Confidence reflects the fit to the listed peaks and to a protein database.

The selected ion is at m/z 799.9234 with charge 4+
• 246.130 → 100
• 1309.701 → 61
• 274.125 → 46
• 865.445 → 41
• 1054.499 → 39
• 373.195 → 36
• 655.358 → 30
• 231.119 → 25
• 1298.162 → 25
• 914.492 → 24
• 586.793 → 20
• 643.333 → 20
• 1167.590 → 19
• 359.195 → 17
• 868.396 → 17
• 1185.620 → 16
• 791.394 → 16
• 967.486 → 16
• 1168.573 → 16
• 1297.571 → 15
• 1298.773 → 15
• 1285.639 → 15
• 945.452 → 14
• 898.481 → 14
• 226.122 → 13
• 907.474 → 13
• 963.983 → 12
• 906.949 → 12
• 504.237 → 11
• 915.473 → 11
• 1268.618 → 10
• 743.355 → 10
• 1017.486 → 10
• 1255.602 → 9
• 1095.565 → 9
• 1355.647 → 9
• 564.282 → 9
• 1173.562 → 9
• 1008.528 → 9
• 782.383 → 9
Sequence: C(cam)IVMVPQWGTHQTVHLPGQLPQHEYLK (confidence 60%); none of these (confidence 40%)
Neutral mass: 3195.664 Da
Fragment annotation: {"int PQ": 226.122, "int VM": 231.119, "a2": 246.130, "b2": 274.125, "b3": 373.195, "b4": 504.237, "y11²⁺": 655.358, "y23³⁺": 898.481, "y7": 914.492, "b9-NH3": 1054.499, "y11": 1309.701}

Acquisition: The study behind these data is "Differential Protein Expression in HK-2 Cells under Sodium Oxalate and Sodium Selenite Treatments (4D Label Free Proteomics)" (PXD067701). Sampled organism(s): Homo sapiens. Experimental condition: strain: HK-2; material: cells; treatment: sodium oxalate. The sample was digested using trypsin. Setup: Q Exactive, HCD.